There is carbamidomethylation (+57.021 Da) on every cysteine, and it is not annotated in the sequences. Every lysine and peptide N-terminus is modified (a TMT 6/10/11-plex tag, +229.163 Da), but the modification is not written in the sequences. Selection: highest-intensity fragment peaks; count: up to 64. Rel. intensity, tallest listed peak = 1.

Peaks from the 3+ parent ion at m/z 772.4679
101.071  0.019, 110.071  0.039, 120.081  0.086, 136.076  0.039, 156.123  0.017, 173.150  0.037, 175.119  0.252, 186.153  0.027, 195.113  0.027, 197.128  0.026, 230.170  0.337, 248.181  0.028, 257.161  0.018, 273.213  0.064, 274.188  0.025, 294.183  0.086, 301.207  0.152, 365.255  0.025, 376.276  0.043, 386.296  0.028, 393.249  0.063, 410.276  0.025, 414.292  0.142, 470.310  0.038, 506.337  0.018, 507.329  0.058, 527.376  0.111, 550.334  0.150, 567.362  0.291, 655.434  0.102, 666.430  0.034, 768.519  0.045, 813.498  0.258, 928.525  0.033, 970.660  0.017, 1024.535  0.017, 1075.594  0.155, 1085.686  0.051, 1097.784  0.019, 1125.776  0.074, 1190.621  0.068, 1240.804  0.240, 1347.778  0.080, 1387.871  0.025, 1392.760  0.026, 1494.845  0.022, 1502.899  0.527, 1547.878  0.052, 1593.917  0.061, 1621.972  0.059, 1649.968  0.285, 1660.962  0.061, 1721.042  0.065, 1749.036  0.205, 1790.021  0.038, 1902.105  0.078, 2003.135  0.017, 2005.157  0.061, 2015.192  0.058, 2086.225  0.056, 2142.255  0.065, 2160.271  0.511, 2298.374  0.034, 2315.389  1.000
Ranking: {"ALLQLKDFDFVPPVVR": 0.99}
Precursor mass error: +0.0 ppm
Matched intensity: 79%
Bond coverage: 14 of 15
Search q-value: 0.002
Source protein: Complement C3 (C3, P01024)
Protein positions: 1239-1254
Organism: Homo sapiens
Measured neutral mass: 2314.382 Da
Cleavage: one end was not made by the enzyme
Residues whose order the peaks leave open: P13-V14
Assigned peaks: 175.119 y1, 274.188 y2, 470.310 y4, 567.362 y5, 666.430 y6, 813.498 y7, 928.525 y8, 1075.594 y9, 1190.621 y10, 1547.878 y11, 1660.962 y12, 1902.105 y14, 2015.192 y15, 301.207 b1, 414.292 b2, 527.376 b3, 655.434 b4, 768.519 b5, 1125.776 b6, 1240.804 b7, 1387.871 b8, 1502.899 b9, 1649.968 b10, 1749.036 b11, 257.161 y2-NH3, 550.334 y5-NH3, 273.213 a1, 386.296 a2, 1097.784 a6, 1621.972 a10, 1721.042 a11, 2315.389 precursor, 195.113 PP internal, 197.128 VP internal, 294.183 VPP internal, 393.249 VPPV internal, 101.071 Q immonium, 120.081 F immonium, 230.170 cleaved tag

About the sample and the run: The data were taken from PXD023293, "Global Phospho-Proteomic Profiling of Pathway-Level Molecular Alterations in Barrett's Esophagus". The sample comes from Homo sapiens. Sample conditions: material: esophageal biopsy; multiplexed: Barrett's esophagus, paired adjacent normal and non-Barrett's control biopsies. Digest: trypsin. Spectrometer: Q Exactive HF-X. Peaks come from MaxQuant's processed lists, in which most multiply charged fragments are given as 1+.